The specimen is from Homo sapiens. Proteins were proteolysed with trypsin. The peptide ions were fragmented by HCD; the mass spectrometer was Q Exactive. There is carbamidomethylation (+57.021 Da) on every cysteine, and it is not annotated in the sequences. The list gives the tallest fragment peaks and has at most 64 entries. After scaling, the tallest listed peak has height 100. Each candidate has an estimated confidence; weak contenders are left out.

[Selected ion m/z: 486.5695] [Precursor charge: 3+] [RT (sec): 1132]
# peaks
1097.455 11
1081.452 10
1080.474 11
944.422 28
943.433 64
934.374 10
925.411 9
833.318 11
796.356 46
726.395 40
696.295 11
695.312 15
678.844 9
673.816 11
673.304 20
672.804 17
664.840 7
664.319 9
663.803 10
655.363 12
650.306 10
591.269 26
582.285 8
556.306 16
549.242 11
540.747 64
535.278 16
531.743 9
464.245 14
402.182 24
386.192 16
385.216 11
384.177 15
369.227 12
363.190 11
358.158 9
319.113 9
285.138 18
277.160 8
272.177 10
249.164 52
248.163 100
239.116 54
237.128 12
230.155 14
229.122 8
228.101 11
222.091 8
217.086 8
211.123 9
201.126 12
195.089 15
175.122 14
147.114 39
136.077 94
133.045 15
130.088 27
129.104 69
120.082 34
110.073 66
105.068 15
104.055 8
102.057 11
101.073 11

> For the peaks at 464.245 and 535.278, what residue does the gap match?
The gap is 71.033, which matches alanine (A), residue mass 71.037.

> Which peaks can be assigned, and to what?
y1+ (147.114) | y2+ (248.163) | y3+ (363.190) | y4+ (464.245) | y5+ (535.278) | y6+ (695.312) | y7+ (796.356) | y8+ (943.433) | y9+ (1080.474) | y9++ (540.747) | y10++ (591.269) | y11++ (672.804) | b2+ (277.160) | y1-H2O+ (129.104) | y1-NH3+ (130.088) | y2-H2O+ (230.155) | y8-H2O+ (925.411) | y9-H2O++ (531.743) | y11-H2O++ (663.803) | a2+ (249.164) | TH-CO internal (211.123) | TD internal (217.086) | TH internal (239.116) | HF internal (285.138) | YTH internal (402.182) | immonium H (110.073) | immonium F (120.082) | immonium C(cam) (133.045) | immonium Y (136.077) | y11++ 13C (673.304)

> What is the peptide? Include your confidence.
IYTHFTCATDTK
Match confidence: almost certain, 99%